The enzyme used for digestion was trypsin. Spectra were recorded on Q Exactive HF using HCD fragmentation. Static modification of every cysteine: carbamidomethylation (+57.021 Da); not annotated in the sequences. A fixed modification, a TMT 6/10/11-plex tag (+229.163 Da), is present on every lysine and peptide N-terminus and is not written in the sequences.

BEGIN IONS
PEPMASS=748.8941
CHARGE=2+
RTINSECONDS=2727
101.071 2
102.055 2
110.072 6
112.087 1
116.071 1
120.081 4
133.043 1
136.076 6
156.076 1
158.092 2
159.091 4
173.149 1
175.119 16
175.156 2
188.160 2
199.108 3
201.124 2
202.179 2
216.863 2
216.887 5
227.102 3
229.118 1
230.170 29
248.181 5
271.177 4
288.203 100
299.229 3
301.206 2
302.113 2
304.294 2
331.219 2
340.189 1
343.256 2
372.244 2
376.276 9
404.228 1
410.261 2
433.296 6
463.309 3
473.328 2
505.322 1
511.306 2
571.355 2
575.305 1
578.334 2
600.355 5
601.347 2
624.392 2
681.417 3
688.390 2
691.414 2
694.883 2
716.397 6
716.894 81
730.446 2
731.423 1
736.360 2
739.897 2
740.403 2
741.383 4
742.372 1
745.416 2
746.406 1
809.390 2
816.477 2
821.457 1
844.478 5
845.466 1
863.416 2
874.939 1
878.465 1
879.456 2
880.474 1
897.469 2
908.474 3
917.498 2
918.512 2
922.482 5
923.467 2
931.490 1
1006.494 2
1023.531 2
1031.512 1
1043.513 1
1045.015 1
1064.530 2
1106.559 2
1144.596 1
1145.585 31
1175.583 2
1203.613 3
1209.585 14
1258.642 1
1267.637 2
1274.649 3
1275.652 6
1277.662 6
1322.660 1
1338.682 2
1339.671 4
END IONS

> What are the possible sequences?
1) PM[Oxidation]TLGYWDIR [almost certain]

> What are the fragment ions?
y2 288.203 | parent-CH4SO^2+ 716.894 | b8-CH4SO 1145.585 | intact tag 230.170 | y1 175.119 | b8 1209.585 | immonium Y 136.076 | y7 922.482 | b6-CH4SO 844.478 | y2-NH3 271.177 | immonium W 159.091 | b6 908.474 | b5-CH4SO 681.417 | a1 299.229 | b4-CH4SO 624.392 | b4 688.390 | y6 809.390 | y1-NH3 158.092 | b5 745.416 | y8 1023.531 | parent-H2O^2+ M+1 740.403 | b3-CH4SO 511.306 | y8-NH3 1006.494 | parent-H2O^2+ 739.897 | b2-CH4SO 410.261 | y9-CH4SO 1106.559 | b3 575.305 | a6 880.474 | immonium R-NH3 112.087 | b9 1322.660

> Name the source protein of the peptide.
Glutathione S-transferase Mu 2 (Gstm2, P08010), residues 2 to 11; it is shared, with other genes numbering 4.

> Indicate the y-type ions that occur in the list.
y1, y2, y6, y7 and y8.

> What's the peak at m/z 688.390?
The ion observed at m/z 688.390 is b4. It represents the first 4 residues (PMTL), charge 1+.